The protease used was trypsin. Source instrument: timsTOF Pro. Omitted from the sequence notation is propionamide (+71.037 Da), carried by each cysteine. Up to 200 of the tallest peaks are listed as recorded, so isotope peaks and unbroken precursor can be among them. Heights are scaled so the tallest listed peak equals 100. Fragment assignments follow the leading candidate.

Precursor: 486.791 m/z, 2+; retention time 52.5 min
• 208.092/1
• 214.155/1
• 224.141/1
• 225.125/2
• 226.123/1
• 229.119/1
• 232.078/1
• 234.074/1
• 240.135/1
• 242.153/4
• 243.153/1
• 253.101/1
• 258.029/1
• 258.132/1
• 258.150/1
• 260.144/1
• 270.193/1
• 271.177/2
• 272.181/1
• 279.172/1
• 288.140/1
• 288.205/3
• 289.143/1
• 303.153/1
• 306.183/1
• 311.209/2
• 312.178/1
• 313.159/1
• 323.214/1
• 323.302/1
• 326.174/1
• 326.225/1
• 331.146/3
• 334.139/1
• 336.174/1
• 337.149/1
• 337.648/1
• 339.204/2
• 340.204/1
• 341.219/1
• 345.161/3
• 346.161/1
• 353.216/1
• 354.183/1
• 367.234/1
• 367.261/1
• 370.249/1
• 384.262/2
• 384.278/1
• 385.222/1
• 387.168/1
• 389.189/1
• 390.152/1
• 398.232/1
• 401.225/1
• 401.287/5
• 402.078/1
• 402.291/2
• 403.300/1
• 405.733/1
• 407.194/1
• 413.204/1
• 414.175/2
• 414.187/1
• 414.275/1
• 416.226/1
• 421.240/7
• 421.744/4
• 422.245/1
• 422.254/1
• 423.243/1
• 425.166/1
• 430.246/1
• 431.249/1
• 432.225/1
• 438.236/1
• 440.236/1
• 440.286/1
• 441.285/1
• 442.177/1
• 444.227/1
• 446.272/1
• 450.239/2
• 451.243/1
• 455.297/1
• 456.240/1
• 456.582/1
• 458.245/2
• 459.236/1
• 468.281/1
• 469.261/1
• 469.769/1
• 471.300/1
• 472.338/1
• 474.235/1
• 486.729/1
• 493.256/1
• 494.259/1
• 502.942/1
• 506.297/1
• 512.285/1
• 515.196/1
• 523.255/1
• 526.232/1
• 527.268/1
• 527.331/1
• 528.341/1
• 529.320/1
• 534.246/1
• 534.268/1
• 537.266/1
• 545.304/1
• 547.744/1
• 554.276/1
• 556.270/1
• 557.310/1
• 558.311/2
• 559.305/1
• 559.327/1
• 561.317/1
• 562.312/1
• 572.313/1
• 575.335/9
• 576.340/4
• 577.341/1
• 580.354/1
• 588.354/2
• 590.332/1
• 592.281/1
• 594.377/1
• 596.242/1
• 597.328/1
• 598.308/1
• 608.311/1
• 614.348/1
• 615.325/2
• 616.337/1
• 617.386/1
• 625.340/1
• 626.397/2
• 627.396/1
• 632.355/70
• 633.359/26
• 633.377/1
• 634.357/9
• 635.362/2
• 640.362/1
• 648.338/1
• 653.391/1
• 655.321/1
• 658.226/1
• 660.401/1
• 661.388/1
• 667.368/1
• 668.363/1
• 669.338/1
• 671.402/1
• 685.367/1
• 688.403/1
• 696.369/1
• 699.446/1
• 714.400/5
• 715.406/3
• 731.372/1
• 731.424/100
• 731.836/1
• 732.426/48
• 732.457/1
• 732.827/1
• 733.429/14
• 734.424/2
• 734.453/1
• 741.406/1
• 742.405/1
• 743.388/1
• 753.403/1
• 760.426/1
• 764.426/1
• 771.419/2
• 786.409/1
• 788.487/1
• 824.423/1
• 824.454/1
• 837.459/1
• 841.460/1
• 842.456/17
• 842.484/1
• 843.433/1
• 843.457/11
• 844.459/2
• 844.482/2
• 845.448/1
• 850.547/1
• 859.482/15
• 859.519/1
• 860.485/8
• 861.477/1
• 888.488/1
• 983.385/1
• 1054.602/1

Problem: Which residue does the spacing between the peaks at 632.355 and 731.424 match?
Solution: Peak-to-peak difference 99.069; matches valine (V), residue mass 99.068.

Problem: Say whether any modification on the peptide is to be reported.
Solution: No modifications to list.

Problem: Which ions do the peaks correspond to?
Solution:
214.155: a_2
224.141: b_2-H2O
225.125: b_2-NH3
232.078: internal-GC
242.153: b_2
260.144: internal-CL-CO
270.193: y_2-H2O
271.177: y_2-NH3
272.181: y_2-NH3 M+1
288.140: internal-CL
288.205: y_2
331.146: internal-VGC
341.219: b_3
345.161: internal-GCL
346.161: internal-GCL M+1
384.262: y_3-NH3
401.225: internal-CLL
401.287: y_3
402.291: y_3 M+1
430.246: y_7^2+
444.227: internal-VGCL
458.245: internal-GCLL
554.276: b_5-H2O
558.311: y_4-NH3
575.335: y_4
576.340: y_4 M+1
577.341: y_4 M+2
615.325: y_5-NH3
632.355: y_5
633.359: y_5 M+1
634.357: y_5 M+2
635.362: y_5 M+3
685.367: b_6
714.400: y_6-NH3
715.406: y_6-NH3 M+1
731.424: y_6
732.426: y_6 M+1
733.429: y_6 M+2
842.456: y_7-NH3
843.457: y_7-NH3 M+1
844.459: y_7-NH3 M+2
859.482: y_7
860.485: y_7 M+1

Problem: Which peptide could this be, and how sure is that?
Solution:
* LQVGCLLR [99%]

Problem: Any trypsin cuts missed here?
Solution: None present.